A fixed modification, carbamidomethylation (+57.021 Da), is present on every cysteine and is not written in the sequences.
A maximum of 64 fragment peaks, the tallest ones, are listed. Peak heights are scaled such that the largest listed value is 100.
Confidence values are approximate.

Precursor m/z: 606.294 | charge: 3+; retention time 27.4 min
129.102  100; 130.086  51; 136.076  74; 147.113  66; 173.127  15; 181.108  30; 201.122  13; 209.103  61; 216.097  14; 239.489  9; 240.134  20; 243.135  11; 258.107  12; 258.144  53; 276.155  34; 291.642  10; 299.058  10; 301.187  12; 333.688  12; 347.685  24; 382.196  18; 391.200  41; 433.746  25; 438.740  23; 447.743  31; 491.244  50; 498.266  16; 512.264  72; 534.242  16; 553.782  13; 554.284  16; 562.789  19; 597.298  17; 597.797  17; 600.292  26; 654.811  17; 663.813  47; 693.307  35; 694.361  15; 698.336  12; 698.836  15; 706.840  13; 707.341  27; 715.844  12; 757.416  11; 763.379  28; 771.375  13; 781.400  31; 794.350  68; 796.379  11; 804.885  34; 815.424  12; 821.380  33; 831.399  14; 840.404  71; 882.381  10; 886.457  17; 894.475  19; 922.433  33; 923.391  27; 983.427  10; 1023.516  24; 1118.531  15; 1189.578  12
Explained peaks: 129.102 [y1-H2O], 512.264 [b9²⁺], 840.404 [y15²⁺], 794.350 [y7], 147.113 [y1], 209.103 [b2], 258.144 [y2-H2O], 130.086 [y1-NH3], 491.244 [y4], 663.813 [b12²⁺], 391.200 [b7²⁺], 693.307 [y6], 804.885 [y14²⁺], 276.155 [y2], 781.400 [b7], 447.743 [b8²⁺], 181.108 [a2], 763.379 [b7-H2O], 923.391 [y8], 707.341 [b13²⁺], 600.292 [precursor-H2O³⁺], 1023.516 [b9], 347.685 [b6²⁺], 438.740 [b8-H2O²⁺], 894.475 [b8], 562.789 [b10²⁺], 382.196 [b7-H2O²⁺], 597.797 [b11-NH3²⁺], 654.811 [b12-H2O²⁺], 597.298 [b11-H2O²⁺], 554.284 [b10-H2O²⁺+i], 694.361 [b6], 173.127 [int LS-CO], 831.399 [y15-H2O²⁺], 216.097 [int SQ], 201.122 [int LS], 553.782 [b10-H2O²⁺], 258.107 [int QE], 243.135 [int EL], 796.379 [y14-NH3²⁺]
Putative peptide: HASRELSLETSDSQEK [99%]
Modified residues: none
Formula: C73H121N23O31
Calculated mass: 1815.8599 Da
Bond coverage: 11 of 15
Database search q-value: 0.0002
Observed mass: 1815.860 Da
Order not shown by the fragments: S3-L6, S11-D12

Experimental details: Recorded for this sample: organism: Homo sapiens; material: dental calculus (archaeological). Protein cleavage by trypsin. Precursors were fragmented using HCD; instrument: Q Exactive Plus.